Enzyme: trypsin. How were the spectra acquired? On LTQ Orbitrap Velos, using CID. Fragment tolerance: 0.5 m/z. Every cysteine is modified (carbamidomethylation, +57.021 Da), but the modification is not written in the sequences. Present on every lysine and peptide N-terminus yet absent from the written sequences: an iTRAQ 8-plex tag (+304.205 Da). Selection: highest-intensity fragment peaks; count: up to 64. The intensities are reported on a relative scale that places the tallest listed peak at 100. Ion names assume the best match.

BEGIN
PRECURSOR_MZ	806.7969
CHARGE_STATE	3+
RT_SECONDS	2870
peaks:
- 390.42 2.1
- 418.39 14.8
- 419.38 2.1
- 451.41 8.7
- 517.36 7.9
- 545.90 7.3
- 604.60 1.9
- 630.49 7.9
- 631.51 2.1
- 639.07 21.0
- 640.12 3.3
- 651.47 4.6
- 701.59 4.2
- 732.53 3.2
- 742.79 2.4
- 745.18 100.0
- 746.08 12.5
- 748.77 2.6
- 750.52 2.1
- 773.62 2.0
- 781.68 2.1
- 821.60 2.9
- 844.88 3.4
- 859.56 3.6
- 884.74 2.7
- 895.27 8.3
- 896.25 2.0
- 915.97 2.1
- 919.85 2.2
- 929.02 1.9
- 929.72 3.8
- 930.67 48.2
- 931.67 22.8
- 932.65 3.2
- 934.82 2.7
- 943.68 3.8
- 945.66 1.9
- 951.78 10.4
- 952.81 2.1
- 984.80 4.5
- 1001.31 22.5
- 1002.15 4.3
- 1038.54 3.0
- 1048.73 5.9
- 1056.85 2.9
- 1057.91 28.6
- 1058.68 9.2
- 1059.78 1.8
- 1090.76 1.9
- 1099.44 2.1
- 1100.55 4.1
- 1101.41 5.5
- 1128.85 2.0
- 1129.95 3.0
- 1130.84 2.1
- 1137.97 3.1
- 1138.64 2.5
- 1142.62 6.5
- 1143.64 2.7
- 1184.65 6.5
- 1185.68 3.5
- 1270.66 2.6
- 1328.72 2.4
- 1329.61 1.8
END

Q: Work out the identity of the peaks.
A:
451.41: y1
651.47: y3
750.52: y4
821.60: y5
1090.76: y7
545.90: y7++
639.07: y9++
745.18: y11++
859.56: y13++
895.27: y14++
951.78: y15++
1001.31: y16++
418.39: b1
517.36: b2
630.49: b3
701.59: b4
930.67: b6
1142.62: b8
1328.72: b10
884.74: b14++
984.80: b16++
732.53: y4-H2O
390.42: a1
419.38: b1 M+1
631.51: b3 M+1
931.67: b6 M+1
1143.64: b8 M+1
1329.61: b10 M+1

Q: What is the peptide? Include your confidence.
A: IVLANDPDADRLAVAEK
Estimated probability: 99%
Close rivals: nothing close

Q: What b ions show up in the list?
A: b1, b2, b3, b4, b6, b8, b10, b14 and b16.